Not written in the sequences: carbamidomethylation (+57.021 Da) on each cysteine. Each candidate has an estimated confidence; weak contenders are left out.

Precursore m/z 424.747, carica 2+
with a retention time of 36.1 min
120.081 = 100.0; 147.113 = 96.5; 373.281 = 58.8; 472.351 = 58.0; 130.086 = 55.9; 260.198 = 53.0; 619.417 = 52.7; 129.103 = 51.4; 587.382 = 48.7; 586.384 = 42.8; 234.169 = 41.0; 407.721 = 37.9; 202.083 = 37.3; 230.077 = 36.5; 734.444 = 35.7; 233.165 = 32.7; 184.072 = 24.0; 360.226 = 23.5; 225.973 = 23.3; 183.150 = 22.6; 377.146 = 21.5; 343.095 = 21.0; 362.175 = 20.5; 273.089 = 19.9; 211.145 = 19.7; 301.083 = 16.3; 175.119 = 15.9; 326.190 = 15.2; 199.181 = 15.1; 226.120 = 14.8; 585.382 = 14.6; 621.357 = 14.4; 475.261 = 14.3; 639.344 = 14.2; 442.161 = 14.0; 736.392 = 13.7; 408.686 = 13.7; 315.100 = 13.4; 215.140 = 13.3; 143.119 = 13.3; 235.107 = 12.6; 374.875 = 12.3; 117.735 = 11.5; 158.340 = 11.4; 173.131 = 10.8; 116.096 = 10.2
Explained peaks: y1 +K 147.113; y2 +L 260.198; y3 +I 373.281; y4 +V 472.351; y5 +F 619.417; y6 +D 734.444; b2 +ND 230.077; b3 +F 377.146; y1-H2O 129.103; y1-NH3 130.086; a2 202.083; internal-FVI 360.226; immonium F 120.081
Possible identities: {"NDFVILK": "uncertain, 50%", "NDFVLIK": "uncertain, 50%"}
Leucine and isoleucine cannot be told apart here.

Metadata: Sample organism: Scophthalmus maximus. Recorded for this sample: material: liver lipid droplets; time: 48 hours post-injection; treatment: PBS injection (control). The proteins underwent trypsin digestion. The instrument was Q Exactive HF, and the fragmentation method was HCD.